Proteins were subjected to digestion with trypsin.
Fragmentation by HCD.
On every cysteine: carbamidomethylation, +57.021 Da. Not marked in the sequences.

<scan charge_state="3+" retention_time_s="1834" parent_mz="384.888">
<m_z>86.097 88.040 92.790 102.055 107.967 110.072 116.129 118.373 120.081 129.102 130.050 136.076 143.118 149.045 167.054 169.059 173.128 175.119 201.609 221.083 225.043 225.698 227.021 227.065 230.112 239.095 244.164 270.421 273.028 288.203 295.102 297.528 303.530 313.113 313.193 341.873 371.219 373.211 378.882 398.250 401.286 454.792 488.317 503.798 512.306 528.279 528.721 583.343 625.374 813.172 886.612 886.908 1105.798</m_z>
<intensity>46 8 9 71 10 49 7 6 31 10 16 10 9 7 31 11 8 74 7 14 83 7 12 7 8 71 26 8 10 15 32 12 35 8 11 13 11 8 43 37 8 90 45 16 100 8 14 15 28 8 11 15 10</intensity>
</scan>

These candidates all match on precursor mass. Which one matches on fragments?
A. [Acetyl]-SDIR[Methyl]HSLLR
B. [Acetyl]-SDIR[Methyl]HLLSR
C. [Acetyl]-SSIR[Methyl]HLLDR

The answer is A.

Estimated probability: 0.99
Identified fragments: imm. L/I (86.097), imm. D (88.040), a1 (102.055), imm. H (110.072), b1 (130.050), y1 (175.119), b2-H2O (227.065), y2 (288.203), y7+++ (303.530), y5++ (313.193), y8+++ (341.873), precursor-H2O+++ (378.882), y6++ (398.250), y3 (401.286), y7++ (454.792), y4 (488.317), y8-NH3++ (503.798), y8++ (512.306), b4 (528.279), y5 (625.374)